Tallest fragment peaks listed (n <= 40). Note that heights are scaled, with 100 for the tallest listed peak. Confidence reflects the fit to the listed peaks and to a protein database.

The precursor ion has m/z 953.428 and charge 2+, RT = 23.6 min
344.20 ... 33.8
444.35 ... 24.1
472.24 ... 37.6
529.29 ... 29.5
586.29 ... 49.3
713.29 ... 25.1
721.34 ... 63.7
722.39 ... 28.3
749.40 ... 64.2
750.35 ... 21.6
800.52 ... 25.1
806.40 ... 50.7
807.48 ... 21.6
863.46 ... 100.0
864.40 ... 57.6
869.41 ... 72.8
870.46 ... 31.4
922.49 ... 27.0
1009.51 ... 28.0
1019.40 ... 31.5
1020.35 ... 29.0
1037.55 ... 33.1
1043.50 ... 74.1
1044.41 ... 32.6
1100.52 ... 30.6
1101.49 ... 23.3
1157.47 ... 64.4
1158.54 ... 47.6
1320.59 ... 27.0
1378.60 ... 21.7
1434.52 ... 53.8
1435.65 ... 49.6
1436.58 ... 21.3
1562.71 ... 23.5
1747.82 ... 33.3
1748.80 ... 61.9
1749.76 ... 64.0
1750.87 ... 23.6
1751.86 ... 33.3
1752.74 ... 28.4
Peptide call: [+229.1629]-NQGGYGGSSS[-18.0106]SSSYGSGR
Posterior probability: 0.55
Competing matches: [+229.1629]-NQGGYGGSSSS[-18.0106]SSYGSGR (confidence 0.15); [+229.1629]-NQGGYGGS[-18.0106]SSSSSYGSGR (confidence 0.05); [+229.1629]-NQGGYGGSS[-18.0106]SSSSYGSGR (confidence 0.05)
Localization is not certain.
Observed mass: 1904.841 Da
Labelled peaks under the best match:
863.46	b7
1043.50	y11
869.41	y9
1157.47	y13
749.40	b5
721.34	a5
864.40	b7 M+1
1434.52	y16
806.40	b6
1435.65	y16 M+1
586.29	b4
1158.54	y13 M+1
472.24	b2
344.20	b1
1037.55	b9
1044.41	y11 M+1
870.46	y9 M+1
1100.52	y12
529.29	b3
1009.51	a9
922.49	a8
1320.59	y14
713.29	y7
800.52	y8
444.35	a2
1562.71	y17
1101.49	y12 M+1
750.35	b5 M+1
807.48	b6 M+1

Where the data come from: Origin (species): Homo sapiens. The sample: extract: KDM4C chromatin immunoprecipitation (RIME). Enzymatic digestion was performed using trypsin. Setup: LTQ Orbitrap Velos, CID. The fragment scans are low resolution (about ±0.5 m/z).